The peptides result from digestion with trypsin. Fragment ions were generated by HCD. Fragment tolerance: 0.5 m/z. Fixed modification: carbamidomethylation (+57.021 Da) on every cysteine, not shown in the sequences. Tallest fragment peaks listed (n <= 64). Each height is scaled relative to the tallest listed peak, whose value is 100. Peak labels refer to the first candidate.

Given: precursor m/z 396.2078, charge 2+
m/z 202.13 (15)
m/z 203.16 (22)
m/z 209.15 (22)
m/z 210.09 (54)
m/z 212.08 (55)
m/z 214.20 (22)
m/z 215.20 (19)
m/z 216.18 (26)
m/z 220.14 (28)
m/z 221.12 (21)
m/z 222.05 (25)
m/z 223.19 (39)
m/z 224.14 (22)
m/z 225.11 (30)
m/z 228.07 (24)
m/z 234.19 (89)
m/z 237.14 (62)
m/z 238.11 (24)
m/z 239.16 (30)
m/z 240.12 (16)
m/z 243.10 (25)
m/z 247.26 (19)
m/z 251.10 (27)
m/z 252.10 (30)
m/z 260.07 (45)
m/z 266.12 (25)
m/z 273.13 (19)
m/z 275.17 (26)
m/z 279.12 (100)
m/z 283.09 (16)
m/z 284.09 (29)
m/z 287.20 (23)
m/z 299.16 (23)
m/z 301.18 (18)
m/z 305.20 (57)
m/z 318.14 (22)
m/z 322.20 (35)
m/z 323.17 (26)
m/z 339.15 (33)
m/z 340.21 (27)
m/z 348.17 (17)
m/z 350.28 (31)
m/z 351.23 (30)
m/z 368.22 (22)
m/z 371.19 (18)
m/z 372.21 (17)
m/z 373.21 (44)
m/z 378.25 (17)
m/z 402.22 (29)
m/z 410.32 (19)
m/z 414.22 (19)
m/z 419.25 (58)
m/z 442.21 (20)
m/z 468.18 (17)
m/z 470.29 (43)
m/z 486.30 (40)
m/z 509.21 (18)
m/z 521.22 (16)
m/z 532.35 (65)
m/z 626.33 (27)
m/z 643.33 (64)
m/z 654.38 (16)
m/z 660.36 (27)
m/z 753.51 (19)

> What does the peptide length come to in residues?
It has 7 residues.

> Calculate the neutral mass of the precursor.
The neutral mass is 790.401 Da, from (m/z − 1.00728) × 2.

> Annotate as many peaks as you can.
234.19 [y2]; 305.20 [y3]; 419.25 [y4]; 210.09 [y4²⁺]; 532.35 [y5]; 660.36 [y6]; 260.07 [b2]; 373.21 [b3]; 216.18 [y2-H2O]; 287.20 [y3-H2O]; 402.22 [y4-NH3]; 243.10 [b2-NH3]

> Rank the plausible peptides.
{"MQINASK": 0.98}

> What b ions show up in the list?
b2 and b3.

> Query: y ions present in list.
y2, y3, y4, y5 and y6.

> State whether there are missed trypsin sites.
No site was missed.